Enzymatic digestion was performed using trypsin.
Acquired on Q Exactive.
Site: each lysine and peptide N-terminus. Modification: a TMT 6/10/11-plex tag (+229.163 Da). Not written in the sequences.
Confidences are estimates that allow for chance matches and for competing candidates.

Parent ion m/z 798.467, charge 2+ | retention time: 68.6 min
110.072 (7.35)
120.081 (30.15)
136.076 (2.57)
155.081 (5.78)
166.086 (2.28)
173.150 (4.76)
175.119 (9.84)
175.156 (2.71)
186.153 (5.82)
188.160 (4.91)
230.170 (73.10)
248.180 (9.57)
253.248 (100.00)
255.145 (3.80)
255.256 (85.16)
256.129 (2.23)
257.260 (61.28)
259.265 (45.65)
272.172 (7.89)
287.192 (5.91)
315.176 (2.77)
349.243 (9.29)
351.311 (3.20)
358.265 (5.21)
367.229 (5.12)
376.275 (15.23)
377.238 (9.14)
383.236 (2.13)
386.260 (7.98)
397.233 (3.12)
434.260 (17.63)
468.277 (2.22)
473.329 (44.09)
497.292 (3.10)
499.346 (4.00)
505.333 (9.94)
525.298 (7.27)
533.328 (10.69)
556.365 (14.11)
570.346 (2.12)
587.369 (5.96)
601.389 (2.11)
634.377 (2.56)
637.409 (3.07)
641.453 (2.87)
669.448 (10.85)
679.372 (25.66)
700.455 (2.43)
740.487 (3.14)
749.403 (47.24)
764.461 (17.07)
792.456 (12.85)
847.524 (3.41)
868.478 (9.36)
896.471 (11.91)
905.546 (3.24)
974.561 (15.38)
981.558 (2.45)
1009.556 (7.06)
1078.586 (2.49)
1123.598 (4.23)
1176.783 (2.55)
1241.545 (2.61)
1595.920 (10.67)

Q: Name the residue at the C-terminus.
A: Residue: lysine (K).

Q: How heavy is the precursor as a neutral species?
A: Applying (m/z − 1.00728) × 2 yields 1594.919 Da.

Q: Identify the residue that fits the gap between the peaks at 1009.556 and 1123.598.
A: Peak-to-peak difference 114.042; matches asparagine (N), residue mass 114.043.

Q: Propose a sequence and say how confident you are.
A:
- FGVTDFINPK, 99%

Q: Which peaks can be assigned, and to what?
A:
376.275  y1
473.329  y2
587.369  y3
700.455  y4
847.524  y5
377.238  b1
434.260  b2
533.328  b3
634.377  b4
749.403  b5
896.471  b6
1009.556  b7
1123.598  b8
358.265  y1-H2O
570.346  y3-NH3
349.243  a1
505.333  a3
868.478  a6
981.558  a7
1595.920  prec
120.081  immonium F
230.170  tag ion

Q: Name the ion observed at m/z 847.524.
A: m/z 847.524 is y5: the last 5 residues (FINPK), charge 1+.